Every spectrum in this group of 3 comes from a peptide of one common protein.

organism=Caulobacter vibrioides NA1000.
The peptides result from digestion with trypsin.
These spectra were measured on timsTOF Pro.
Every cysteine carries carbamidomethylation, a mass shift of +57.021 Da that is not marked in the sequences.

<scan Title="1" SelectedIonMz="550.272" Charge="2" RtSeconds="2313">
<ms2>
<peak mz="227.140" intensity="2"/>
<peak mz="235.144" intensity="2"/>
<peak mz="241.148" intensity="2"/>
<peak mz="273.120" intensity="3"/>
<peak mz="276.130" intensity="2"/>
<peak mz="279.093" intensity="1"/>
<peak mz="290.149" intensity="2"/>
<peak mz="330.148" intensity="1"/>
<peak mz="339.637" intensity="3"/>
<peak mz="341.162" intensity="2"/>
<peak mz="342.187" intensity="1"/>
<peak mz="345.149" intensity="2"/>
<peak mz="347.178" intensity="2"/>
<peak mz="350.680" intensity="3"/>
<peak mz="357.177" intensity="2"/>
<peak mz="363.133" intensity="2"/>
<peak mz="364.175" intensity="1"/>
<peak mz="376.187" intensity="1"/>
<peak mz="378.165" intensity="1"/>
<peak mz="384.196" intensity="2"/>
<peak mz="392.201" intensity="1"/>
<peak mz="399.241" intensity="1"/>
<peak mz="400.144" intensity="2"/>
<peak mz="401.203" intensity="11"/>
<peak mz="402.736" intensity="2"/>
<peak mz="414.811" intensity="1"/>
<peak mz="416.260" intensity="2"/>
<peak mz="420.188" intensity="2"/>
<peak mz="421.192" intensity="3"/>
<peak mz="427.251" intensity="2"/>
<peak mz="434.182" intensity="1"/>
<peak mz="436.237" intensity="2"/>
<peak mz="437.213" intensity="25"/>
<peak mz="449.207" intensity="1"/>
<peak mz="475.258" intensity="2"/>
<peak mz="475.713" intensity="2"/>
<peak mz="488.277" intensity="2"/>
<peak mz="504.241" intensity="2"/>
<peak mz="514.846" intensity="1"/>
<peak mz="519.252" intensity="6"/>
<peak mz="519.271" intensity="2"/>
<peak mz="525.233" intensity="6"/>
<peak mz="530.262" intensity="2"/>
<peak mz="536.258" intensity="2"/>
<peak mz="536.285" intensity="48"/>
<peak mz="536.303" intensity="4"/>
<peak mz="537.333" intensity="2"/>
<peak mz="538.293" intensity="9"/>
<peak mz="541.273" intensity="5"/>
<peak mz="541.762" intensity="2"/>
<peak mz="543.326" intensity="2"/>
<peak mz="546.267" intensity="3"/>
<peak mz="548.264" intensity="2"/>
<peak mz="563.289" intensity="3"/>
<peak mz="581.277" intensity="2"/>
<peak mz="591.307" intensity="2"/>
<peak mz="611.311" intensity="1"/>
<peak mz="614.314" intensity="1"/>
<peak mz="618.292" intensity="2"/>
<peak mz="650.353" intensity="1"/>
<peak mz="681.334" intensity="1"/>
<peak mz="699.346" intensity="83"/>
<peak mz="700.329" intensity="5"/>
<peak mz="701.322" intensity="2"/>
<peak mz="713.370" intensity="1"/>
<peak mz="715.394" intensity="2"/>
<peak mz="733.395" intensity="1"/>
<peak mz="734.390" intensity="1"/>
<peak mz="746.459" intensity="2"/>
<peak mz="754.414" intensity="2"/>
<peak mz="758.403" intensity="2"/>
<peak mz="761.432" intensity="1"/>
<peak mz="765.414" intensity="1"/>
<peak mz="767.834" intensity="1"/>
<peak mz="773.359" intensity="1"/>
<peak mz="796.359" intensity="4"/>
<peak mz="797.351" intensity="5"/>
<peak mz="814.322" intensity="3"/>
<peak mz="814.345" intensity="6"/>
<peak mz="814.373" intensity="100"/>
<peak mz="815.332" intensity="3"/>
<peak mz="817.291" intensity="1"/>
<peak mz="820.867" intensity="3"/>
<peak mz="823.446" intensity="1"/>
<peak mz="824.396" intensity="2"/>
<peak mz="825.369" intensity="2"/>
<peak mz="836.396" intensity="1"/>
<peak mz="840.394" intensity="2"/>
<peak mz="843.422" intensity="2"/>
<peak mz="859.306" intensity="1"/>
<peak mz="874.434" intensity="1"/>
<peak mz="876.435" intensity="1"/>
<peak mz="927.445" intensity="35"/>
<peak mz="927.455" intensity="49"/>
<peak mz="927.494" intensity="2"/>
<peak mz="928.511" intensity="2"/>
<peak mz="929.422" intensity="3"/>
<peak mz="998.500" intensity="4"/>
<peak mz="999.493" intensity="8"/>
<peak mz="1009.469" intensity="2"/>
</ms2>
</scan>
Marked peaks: y2 = 290.15, y3 = 437.21, y4 = 536.29, y5 = 699.35, y6 = 814.37, y7 = 927.46, y8 = 998.50, b4 = 401.20, y2-NH3 = 273.12, y3-NH3 = 420.19, y4-NH3 = 519.25, y5-H2O = 681.33, y6-H2O = 796.36, y6-NH3 = 797.35, precursor-H2O(2+) = 541.27, precursor-NH3(2+) = 541.76, internal DYV = 378.17, internal DYVF = 525.23
Peptide candidates:
- TALDYVFDR 99%

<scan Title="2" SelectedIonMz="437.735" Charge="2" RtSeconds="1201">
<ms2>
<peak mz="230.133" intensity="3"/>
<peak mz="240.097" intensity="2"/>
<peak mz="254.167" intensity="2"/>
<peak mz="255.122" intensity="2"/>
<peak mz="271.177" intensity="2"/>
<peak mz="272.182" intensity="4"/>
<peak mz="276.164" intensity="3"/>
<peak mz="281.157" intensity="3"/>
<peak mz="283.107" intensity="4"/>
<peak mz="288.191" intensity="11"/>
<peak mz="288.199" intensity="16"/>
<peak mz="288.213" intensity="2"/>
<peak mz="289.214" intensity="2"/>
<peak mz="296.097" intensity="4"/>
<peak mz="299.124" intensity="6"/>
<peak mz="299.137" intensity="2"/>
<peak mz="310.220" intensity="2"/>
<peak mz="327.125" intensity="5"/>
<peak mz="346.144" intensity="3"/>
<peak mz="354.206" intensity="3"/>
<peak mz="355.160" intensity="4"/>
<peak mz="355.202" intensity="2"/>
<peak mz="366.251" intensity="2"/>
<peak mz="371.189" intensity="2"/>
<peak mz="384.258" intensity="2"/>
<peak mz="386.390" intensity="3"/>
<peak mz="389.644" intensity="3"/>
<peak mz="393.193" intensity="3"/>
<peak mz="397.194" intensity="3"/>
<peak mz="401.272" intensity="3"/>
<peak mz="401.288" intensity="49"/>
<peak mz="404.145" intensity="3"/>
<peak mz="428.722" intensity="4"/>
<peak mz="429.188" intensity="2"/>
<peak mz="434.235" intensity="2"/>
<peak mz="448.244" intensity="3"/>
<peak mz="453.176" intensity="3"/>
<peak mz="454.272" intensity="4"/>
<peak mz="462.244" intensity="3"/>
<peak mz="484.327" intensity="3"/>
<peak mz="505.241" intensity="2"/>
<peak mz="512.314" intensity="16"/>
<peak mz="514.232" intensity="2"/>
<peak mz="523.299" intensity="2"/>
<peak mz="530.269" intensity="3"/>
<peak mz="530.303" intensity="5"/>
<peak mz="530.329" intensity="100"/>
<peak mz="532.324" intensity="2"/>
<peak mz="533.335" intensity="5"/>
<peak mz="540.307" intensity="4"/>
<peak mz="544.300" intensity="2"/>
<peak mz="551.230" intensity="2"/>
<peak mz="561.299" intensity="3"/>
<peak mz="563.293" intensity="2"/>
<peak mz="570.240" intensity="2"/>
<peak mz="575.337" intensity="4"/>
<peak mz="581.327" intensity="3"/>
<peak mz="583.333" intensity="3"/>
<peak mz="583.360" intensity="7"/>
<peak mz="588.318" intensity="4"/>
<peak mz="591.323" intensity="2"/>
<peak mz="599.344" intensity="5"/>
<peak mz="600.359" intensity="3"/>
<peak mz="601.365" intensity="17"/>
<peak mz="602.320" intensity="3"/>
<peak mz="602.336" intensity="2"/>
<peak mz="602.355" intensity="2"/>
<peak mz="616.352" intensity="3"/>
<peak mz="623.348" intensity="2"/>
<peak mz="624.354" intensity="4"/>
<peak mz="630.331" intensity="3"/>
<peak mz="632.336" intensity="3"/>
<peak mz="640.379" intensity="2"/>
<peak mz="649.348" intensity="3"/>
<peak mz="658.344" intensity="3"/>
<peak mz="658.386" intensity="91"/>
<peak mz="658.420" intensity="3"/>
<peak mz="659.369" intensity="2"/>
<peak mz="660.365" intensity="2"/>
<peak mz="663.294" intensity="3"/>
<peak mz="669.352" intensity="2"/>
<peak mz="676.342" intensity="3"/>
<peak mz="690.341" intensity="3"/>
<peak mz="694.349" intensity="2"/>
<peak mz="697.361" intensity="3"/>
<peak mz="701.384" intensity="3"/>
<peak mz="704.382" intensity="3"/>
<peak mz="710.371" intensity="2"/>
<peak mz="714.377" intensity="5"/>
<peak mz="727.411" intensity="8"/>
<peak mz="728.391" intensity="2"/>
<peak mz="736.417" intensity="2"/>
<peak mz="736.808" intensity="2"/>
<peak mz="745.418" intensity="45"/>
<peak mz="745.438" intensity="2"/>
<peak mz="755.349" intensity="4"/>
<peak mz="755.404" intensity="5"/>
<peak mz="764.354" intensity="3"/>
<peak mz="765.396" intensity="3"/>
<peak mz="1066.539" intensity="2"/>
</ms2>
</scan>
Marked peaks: y2 = 288.20, y3 = 401.29, y4 = 530.33, y5 = 601.37, y6 = 658.39, y7 = 745.42, y2-NH3 = 271.18, y3-NH3 = 384.26, y4-H2O = 512.31, y5-H2O = 583.36, y6-H2O = 640.38, y7-H2O = 727.41, y7-NH3 = 728.39, b4-H2O = 327.13, internal GAEI = 371.19
Peptide candidates:
- ESGAEILR 99%

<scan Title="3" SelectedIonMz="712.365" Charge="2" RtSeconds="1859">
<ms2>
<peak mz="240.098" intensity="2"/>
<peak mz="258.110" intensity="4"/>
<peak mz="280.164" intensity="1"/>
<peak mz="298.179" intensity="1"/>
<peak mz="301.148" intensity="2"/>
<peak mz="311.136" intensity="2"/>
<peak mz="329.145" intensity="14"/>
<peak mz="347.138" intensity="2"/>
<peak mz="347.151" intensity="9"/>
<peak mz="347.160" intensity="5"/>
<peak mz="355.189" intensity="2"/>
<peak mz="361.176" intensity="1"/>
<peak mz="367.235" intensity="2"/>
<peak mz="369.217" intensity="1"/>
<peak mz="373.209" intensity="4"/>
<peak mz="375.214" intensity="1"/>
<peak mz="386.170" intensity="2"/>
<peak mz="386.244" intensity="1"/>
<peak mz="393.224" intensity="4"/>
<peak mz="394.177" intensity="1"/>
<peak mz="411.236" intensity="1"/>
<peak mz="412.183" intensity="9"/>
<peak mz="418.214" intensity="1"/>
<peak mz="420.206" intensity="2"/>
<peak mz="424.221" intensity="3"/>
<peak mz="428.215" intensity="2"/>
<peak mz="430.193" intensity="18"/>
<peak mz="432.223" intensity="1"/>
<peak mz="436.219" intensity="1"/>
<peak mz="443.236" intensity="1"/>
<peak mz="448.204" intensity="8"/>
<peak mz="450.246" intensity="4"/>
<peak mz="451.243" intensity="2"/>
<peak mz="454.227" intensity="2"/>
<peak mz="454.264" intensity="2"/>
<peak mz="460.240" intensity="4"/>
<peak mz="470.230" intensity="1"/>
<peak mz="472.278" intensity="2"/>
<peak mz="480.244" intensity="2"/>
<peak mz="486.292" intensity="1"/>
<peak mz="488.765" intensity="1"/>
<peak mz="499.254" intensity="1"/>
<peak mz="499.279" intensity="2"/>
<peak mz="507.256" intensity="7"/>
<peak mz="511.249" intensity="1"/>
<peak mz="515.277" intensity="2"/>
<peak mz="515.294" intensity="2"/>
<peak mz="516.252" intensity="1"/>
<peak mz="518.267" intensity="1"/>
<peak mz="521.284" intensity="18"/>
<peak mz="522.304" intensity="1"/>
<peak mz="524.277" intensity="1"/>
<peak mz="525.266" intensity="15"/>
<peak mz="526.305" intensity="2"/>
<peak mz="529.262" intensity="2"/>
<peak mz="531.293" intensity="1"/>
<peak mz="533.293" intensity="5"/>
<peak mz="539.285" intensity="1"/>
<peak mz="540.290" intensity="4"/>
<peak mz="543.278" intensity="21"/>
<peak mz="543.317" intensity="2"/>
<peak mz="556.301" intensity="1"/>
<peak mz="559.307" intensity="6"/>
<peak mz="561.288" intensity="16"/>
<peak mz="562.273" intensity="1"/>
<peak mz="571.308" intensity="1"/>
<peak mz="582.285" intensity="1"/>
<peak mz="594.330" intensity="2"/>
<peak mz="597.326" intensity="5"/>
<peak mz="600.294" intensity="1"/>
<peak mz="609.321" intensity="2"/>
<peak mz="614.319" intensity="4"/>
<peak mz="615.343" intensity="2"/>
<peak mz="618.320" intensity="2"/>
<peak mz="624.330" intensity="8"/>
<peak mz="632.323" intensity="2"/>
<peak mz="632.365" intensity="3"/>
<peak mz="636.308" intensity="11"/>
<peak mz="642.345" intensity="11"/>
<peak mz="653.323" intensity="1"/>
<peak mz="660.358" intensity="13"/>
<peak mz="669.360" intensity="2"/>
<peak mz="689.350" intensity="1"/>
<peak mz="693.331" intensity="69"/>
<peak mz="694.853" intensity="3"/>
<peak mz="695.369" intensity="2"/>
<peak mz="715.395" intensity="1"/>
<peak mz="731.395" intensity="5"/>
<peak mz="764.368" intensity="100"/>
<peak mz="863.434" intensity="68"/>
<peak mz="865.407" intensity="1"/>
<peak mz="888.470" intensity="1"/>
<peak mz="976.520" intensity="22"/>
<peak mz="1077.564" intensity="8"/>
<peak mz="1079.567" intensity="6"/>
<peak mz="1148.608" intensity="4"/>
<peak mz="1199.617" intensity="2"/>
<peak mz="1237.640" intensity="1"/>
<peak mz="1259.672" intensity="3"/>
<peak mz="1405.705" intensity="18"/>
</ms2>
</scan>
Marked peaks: y3 = 393.22, y4 = 450.25, y5 = 521.28, y6 = 636.31, y7 = 693.33, y8 = 764.37, y9 = 863.43, y9(2+) = 432.22, y10 = 976.52, y10(2+) = 488.77, y11 = 1077.56, y11(2+) = 539.29, y12 = 1148.61, y13(2+) = 618.32, b4 = 347.16, b5 = 448.20, b6 = 561.29, b7 = 660.36, b8 = 731.40, y3-H2O = 375.21, y13-H2O(2+) = 609.32, y14-NH3(2+) = 653.32, b3-H2O = 258.11, b4-H2O = 329.15, b5-H2O = 430.19, b6-H2O = 543.28, b7-H2O = 642.35, a5 = 420.21, a6 = 533.29, a7 = 632.37, internal SATL = 373.21
Peptide candidates:
- TSSATLVAGDAGAFR 99%

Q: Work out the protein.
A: Isoleucine--tRNA ligase (ileS, Q9AAA5).

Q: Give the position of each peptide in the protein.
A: ESGAEILR (659-666), TALDYVFDR (790-798), TSSATLVAGDAGAFR (901-915).

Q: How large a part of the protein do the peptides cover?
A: The sequence coverage is 32 of 969 residues, equal to 3%.